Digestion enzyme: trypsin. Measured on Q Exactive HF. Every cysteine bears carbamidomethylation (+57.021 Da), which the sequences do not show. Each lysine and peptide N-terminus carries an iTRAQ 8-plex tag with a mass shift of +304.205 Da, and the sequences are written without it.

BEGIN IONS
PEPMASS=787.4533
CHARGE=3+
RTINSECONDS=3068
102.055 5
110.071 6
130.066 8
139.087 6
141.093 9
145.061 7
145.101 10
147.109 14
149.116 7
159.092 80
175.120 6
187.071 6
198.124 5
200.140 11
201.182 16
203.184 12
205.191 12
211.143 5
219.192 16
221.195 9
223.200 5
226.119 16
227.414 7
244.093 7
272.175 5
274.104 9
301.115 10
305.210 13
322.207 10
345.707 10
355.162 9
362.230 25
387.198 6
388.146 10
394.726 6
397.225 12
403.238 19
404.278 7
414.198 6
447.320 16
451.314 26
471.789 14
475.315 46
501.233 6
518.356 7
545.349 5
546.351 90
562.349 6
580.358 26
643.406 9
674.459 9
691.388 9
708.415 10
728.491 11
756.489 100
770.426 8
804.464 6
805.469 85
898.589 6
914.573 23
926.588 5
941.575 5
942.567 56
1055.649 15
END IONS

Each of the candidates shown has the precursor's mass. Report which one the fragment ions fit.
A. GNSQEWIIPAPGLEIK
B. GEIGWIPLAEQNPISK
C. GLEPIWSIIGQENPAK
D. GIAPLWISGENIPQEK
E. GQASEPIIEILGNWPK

The answer is D. Matched b and y ions: 2 for A, 2 for B, 3 for C, 12 for D and 2 for E.

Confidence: secure, 99%
Ions assigned:
b5 756.489
b3 546.351
y4 805.469
imm W 159.092
b6 942.567
b2 475.315
y1 451.314
y2 580.358
b1 362.230
a6 914.573
y4++ 403.238
int(PQ) 226.119
a2 447.320
b7 1055.649
tag ion 305.210
a5 728.491
y3-H2O++ 345.707
int(SGEN) 388.146
int(GEN) 301.115
y3 708.415
b4 643.406
y3-NH3 691.388
int(PQE) 355.162
int(SGE) 274.104
int(SG) 145.061
int(EN) 244.093
a3 518.356
int(GE) 187.071
y2-H2O 562.349
y4-NH3++ 394.726
int(GENI) 414.198
int(WIS) 387.198
imm E 102.055
int(PQ-CO) 198.124
int(PL) 211.143